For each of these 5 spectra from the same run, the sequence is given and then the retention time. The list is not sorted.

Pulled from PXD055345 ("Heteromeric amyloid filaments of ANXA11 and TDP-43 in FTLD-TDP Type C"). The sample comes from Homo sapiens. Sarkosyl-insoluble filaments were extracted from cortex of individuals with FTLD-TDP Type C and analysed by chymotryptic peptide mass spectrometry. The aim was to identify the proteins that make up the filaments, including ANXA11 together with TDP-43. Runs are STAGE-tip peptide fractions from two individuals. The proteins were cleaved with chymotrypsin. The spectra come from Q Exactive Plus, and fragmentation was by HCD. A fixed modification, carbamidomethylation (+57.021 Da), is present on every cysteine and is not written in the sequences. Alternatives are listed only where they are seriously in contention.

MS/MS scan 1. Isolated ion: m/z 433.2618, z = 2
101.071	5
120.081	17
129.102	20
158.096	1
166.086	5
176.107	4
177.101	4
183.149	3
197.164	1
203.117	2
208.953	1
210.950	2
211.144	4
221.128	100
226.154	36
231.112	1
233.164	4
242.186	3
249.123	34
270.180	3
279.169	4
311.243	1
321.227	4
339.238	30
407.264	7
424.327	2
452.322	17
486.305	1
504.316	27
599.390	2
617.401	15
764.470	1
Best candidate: TFLPKIF, probability 99%
Fragment assignments:
166.086,y1
279.169,y2
407.264,y3
504.316,y4
617.401,y5
764.470,y6
249.123,b2
486.305,y4-H2O
231.112,b2-H2O
221.128,a2
183.149,int(LP-CO)
211.144,int(LP)
226.154,int(PK)
242.186,int(KI)
339.238,int(LPK)
452.322,int(LPKI)
120.081,imm F
RT (min): 96.2

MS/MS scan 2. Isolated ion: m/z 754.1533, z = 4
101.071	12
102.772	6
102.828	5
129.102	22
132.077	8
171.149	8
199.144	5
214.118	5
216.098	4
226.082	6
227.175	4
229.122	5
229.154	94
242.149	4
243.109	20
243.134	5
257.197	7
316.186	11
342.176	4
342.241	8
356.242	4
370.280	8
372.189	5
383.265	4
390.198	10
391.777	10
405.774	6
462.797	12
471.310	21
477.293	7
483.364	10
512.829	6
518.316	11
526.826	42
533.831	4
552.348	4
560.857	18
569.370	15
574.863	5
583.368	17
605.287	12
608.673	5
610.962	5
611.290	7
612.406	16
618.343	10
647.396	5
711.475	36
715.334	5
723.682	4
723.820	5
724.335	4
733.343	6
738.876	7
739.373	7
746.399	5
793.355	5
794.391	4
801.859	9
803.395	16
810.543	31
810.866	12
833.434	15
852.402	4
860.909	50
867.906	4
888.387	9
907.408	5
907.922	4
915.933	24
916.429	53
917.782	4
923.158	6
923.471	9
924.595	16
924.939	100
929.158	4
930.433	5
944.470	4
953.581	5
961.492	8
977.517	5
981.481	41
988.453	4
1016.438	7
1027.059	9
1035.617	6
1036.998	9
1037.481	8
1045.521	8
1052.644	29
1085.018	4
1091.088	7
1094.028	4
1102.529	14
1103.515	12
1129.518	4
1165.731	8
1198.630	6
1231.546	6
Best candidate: KKILEVVNQIQDEERMVQSQKSSSPL, probability 99%
Fragment assignments:
229.154,y2
316.186,y3
618.343,y6
746.399,y7
833.434,y8
961.492,y9
738.876,y13^2
803.395,y14^2
860.909,y15^2
924.939,y16^2
981.481,y17^2
1102.529,y19^2
257.197,b2
129.102,b2^2
370.280,b3
483.364,b4
612.406,b5
711.475,b6
356.242,b6^2
810.543,b7
405.774,b7^2
462.797,b8^2
1052.644,b9
526.826,b9^2
1165.731,b10
583.368,b10^2
647.396,b11^2
977.517,b16^2
1027.059,b17^2
1091.088,b18^2
1198.630,b20^2
929.158,b24^3
944.470,y9-NH3
794.391,y14-H2O^2
852.402,y15-NH3^2
915.933,y16-H2O^2
916.429,y16-NH3^2
1036.998,y18-NH3^2
1094.028,y19-NH3^2
1035.617,b9-NH3
518.316,b9-NH3^2
171.149,int(VV-CO)
199.144,int(VV)
214.118,int(VN)
216.098,int(QS)
227.175,int(IL)
242.149,int(QI)
243.109,int(NQ)
243.134,int(LE)
342.176,int(VNQ)
390.198,int(KSSS)
101.071,imm Q
739.373,y13^2 13C
RT (min): 90.2

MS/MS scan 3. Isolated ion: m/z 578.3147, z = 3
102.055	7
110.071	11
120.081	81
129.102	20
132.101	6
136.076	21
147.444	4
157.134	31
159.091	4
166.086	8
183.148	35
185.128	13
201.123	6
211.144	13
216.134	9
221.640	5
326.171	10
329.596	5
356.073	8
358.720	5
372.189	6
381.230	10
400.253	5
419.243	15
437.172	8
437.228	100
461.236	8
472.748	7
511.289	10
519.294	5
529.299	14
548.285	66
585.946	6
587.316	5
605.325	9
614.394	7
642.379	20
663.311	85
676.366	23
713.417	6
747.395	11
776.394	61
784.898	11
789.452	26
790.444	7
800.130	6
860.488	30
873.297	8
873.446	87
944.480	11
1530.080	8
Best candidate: AISKEIFAPLDERML, probability 99%
Fragment assignments:
132.101,y1
419.243,y3
548.285,y4
663.311,y5
776.394,y6
873.446,y7
437.228,y7^2
944.480,y8
472.748,y8^2
185.128,b2
400.253,b4
529.299,b5
642.379,b6
789.452,b7
860.488,b8
511.289,b5-H2O
157.134,a2
183.148,int(PL-CO)
201.123,int(IS)
211.144,int(PL)
216.134,int(SK)
326.171,int(PLD)
461.236,int(EIFA)
102.055,imm E
120.081,imm F
RT (min): 94.5

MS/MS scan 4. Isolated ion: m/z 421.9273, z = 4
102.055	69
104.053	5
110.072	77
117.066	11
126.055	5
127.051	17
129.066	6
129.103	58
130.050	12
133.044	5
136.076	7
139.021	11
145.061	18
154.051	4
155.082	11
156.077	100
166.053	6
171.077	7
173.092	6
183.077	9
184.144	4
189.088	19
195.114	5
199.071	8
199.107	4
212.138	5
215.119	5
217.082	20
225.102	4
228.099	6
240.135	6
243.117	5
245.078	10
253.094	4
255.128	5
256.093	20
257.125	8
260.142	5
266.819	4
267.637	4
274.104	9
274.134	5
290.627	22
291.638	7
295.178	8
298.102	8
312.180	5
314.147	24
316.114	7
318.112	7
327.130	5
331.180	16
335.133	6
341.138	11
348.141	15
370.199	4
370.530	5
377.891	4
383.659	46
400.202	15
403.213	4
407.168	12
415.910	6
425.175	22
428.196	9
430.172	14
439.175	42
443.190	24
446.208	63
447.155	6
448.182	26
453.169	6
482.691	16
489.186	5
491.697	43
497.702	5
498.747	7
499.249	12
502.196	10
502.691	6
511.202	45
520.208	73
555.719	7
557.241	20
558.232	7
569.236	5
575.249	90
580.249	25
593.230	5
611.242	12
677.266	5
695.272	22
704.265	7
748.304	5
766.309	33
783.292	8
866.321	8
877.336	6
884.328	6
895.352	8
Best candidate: KMADEAGSEADHEGTH, probability 99%
Fragment assignments:
156.077,y1
257.125,y2
129.066,y2^2
314.147,y3
443.190,y4
580.249,y5
290.627,y5^2
695.272,y6
348.141,y6^2
766.309,y7
383.659,y7^2
895.352,y8
448.182,y8^2
491.697,y9^2
520.208,y10^2
555.719,y11^2
260.142,b2
331.180,b3
446.208,b4
575.249,b5
425.175,y4-H2O
677.266,y6-H2O
748.304,y7-H2O
877.336,y8-H2O
439.175,y8-H2O^2
482.691,y9-H2O^2
511.202,y10-H2O^2
611.242,y12-H2O^2
704.265,y14-H2O^2
243.117,b2-NH3
428.196,b4-H2O
557.241,b5-H2O
117.066,int(GS-CO)
127.051,int(GS-H2O)
145.061,int(GS)
189.088,int(SE-CO)
199.071,int(SE-H2O)
217.082,int(SE)
245.078,int(DE)
253.094,int(DH)
256.093,int(GSE-H2O)
274.104,int(GSE)
298.102,int(ADE-H2O)
316.114,int(ADE)
318.112,int(MAD)
447.155,int(MADE)
102.055,imm E
104.053,imm M
110.072,imm H
RT (min): 12.9

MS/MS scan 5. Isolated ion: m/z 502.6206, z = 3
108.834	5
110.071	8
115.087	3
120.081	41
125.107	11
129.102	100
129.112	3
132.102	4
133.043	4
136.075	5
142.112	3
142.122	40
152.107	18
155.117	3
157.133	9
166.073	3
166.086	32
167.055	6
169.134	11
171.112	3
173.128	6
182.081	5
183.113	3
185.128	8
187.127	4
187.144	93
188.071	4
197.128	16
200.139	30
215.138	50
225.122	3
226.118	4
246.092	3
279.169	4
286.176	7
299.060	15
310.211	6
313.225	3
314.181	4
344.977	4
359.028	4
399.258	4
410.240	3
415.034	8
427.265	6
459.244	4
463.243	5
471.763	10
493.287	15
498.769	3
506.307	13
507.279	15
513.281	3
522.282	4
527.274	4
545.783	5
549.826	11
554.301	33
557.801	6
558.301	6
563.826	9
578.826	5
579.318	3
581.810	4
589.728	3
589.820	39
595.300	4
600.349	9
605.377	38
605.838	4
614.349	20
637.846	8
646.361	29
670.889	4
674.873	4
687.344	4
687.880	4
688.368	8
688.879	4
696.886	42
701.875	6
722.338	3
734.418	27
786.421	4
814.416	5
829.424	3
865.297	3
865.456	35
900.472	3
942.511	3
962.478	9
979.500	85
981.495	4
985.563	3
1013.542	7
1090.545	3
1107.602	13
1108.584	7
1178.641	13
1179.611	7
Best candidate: LTLAKNMEVRAIF, probability 99%
Fragment assignments:
166.086,y1
279.169,y2
506.307,y4
605.377,y5
734.418,y6
865.456,y7
979.500,y8
1107.602,y9
554.301,y9^2
1178.641,y10
589.820,y10^2
646.361,y11^2
696.886,y12^2
215.138,b2
399.258,b4
578.826,b10^2
614.349,b11^2
670.889,b12^2
962.478,y8-NH3
545.783,y9-NH3^2
637.846,y11-NH3^2
687.880,y12-H2O^2
688.368,y12-NH3^2
197.128,b2-H2O
310.211,b3-H2O
605.838,b11-NH3^2
187.144,a2
157.133,int(LA-CO)
185.128,int(LA)
200.139,int(AK)
246.092,int(NM)
286.176,int(TLA)
313.225,int(LAK)
314.181,int(AKN)
427.265,int(LAKN)
120.081,imm F
129.112,imm R
RT (min): 91.2